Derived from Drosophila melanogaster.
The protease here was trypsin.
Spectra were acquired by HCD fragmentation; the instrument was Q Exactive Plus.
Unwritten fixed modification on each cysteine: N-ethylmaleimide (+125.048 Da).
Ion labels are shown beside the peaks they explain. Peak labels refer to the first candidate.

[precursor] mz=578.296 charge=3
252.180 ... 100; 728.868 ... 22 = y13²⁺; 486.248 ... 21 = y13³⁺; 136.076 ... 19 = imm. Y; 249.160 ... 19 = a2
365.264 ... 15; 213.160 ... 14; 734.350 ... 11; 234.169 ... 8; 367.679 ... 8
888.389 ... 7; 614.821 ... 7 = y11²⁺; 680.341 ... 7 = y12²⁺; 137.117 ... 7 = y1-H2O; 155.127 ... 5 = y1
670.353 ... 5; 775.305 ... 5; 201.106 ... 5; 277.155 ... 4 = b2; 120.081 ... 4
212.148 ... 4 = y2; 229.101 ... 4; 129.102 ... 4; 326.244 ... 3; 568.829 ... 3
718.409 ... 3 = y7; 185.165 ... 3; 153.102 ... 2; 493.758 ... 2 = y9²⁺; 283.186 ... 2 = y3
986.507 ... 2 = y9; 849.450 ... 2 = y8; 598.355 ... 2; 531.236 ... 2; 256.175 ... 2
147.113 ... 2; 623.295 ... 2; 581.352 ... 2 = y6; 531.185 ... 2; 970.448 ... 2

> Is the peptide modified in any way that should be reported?
Yes. On the peptide: a heavy SILAC label on K15.

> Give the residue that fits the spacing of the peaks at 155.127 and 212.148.
The peaks are 57.021 apart, matching glycine (G) with residue mass 57.021.

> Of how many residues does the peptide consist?
The peptide is 15 residues long.

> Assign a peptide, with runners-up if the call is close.
LYPMIEHMHANLAGK[+8.0142] (prob. 0.99)